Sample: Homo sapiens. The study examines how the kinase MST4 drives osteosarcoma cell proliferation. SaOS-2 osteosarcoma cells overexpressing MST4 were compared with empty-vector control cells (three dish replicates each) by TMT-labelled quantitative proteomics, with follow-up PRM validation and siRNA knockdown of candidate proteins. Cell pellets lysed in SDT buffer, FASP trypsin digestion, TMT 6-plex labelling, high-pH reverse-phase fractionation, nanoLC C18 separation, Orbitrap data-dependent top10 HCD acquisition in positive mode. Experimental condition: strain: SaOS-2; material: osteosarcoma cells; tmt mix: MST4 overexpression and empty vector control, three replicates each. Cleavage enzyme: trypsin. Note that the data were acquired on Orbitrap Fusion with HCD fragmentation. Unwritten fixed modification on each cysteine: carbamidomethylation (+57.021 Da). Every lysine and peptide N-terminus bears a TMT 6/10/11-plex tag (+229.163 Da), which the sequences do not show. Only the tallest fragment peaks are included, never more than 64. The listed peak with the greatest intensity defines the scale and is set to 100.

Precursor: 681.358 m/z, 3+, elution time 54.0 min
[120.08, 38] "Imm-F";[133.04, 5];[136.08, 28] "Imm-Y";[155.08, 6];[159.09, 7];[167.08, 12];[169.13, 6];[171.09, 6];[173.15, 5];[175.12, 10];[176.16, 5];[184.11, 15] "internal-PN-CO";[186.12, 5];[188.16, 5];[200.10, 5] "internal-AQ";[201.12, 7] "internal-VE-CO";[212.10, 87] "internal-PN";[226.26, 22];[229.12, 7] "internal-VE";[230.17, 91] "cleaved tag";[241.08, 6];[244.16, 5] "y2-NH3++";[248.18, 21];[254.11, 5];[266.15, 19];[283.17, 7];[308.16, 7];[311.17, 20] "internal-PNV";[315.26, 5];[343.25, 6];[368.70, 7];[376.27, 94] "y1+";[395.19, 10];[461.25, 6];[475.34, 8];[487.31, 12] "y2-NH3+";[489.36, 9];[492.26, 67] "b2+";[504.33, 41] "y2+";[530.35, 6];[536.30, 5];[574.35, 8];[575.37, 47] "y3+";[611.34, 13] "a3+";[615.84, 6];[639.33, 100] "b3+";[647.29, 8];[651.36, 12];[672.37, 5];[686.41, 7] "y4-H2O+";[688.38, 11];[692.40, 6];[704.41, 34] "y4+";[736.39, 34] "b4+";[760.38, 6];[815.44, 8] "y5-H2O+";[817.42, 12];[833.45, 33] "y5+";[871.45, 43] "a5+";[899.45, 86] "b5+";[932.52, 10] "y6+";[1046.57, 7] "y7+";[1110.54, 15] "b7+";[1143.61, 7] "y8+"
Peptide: FDFPYPNVEEAQK, probability 0.99
Modified residues: only the fixed ones
Formula: C90[13C]8H142N18[15N]2O27
Intensity explained: 76%
From protein: Coiled-coil and C2 domain-containing protein 1A (CC2D1A, Q6P1N0)
Observed mass: 2041.052 Da